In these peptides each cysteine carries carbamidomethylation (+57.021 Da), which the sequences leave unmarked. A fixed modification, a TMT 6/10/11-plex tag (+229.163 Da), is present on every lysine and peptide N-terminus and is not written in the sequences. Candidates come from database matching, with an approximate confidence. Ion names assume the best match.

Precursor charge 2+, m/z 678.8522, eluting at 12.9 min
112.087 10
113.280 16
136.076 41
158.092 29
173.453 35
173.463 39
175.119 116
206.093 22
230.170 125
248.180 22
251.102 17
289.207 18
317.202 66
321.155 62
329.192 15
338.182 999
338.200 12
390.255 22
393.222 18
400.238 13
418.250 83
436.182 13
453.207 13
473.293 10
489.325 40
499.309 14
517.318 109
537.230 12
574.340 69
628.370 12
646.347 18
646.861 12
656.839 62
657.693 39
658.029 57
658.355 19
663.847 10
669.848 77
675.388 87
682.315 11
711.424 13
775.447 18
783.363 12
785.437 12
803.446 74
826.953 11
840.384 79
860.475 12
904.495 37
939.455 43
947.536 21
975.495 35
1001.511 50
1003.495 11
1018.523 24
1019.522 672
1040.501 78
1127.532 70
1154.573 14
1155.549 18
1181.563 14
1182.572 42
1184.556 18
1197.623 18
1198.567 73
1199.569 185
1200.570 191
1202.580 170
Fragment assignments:
y1	175.119
y2	338.182
y3	453.207
y5	682.315
y6	783.363
y7	840.384
y8	939.455
y9	1040.501
b1	317.202
b2	418.250
b3	517.318
b4	574.340
b5	675.388
b6	803.446
b7	904.495
b8	1019.522
y1-NH3	158.092
y2-NH3	321.155
y3-NH3	436.182
y4-NH3	537.230
b2-H2O	400.238
b3-H2O	499.309
b6-H2O	785.437
b8-H2O	1001.511
a1	289.207
a2	390.255
a3	489.325
a6	775.447
parent-H2O^2+	669.848
R-NH3 immonium	112.087
Y immonium	136.076
cleaved tag	230.170
Assignment: STVGTQTDYR
How sure: 99%
Modifications: only the fixed ones | Chemical formula: C54[13C]4H94N15[15N]O21 | Theoretical neutral mass: 1355.6884 Da | Mass error: +1.1 ppm | Bonds covered: 9 of 9 | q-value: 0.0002 | Protein match: Cilia- and flagella-associated protein 91 (CFAP91, Q7Z4T9) | Protein's organism: Homo sapiens | Precursor neutral mass: 1355.690 Da

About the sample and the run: The sample was obtained from Homo sapiens. Protease used: trypsin. Recorded with HCD fragmentation (instrument: Orbitrap Fusion).